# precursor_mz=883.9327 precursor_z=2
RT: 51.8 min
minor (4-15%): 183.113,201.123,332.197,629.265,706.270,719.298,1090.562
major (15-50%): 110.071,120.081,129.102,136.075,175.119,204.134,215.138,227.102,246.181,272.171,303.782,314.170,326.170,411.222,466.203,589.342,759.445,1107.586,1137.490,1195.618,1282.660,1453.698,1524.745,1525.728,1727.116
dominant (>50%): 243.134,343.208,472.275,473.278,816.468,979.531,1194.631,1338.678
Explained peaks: y1 (175.119), y2 (272.171), y3 (343.208), y5 (589.342), y7 (759.445), y8 (816.468), y9 (979.531), y10 (1107.586), y11 (1194.631), y13 (1338.678), y14 (1453.698), y15 (1524.745), b2 (243.134), b3 (314.170), y10-NH3 (1090.562), a2 (215.138), imm F (120.081), imm Y (136.075)
Sequence: IEADGSSQYGGIFVAPR
Confidence in the match: 90%
Mods: none
Molecular formula: C78H119N21O26
Calculated mass: 1765.8635 Da
Share of listed intensity explained: 57%
Bond coverage: 12 of 16
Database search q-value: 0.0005
Measured neutral mass: 1765.851 Da

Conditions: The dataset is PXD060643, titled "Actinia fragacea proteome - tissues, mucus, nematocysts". The sample derives from Actinia fragacea. Proteolysis was carried out with trypsin. Spectra were acquired by HCD fragmentation; the instrument was Q Exactive HF.